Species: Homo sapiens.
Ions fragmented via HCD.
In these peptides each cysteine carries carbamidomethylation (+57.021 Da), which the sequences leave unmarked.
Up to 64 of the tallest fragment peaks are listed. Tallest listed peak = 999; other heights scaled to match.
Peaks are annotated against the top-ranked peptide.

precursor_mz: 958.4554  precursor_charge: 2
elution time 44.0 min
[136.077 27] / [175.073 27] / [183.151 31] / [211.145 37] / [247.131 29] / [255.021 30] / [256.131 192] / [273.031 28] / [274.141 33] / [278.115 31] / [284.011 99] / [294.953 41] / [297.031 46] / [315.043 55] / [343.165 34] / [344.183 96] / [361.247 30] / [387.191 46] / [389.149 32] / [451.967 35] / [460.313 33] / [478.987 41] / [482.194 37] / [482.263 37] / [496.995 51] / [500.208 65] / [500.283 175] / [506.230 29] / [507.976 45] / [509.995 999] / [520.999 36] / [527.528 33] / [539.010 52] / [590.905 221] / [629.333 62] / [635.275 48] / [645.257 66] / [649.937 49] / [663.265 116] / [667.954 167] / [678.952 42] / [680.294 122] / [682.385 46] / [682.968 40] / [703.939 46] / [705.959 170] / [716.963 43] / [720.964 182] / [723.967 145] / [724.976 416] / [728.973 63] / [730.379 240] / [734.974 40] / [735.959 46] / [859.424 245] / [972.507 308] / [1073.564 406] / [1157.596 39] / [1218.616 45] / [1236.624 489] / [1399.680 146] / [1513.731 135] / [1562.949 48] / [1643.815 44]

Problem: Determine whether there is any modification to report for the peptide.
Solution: No modification to report.

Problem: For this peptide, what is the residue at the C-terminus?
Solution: Aspartate, written D.

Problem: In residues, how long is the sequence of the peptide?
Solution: Peptide length = 16 residues.

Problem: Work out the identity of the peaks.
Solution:
- 247.13: y2 +LD
- 344.18: y3 +P
- 500.28: y4 +R
- 629.33: y5 +E
- 730.38: y6 +T
- 859.42: y7 +E
- 972.51: y8 +L
- 1073.56: y9 +T
- 1236.62: y10 +Y
- 1399.68: y11 +Y
- 1513.73: y12 +N
- 175.07: b2 +SS
- 274.14: b3 +V
- 680.29: b6 +ENY
- 1218.62: y10-H2O
- 256.13: b3-H2O
- 500.21: b5-NH3
- 663.27: b6-NH3
- 183.15: PL-CO internal
- 211.15: PL internal
- 278.12: NY internal
- 343.17: VEN internal
- 506.23: VENY internal
- 136.08: imm(Y)

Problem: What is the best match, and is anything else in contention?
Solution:
1. SSVENYYTLETERPLD (0.99)

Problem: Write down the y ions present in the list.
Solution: y2, y3, y4, y5, y6, y7, y8, y9, y10, y11 and y12.

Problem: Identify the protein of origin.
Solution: Protocadherin beta-11 (PCDHB11, Q9Y5F2), residues 395 to 410.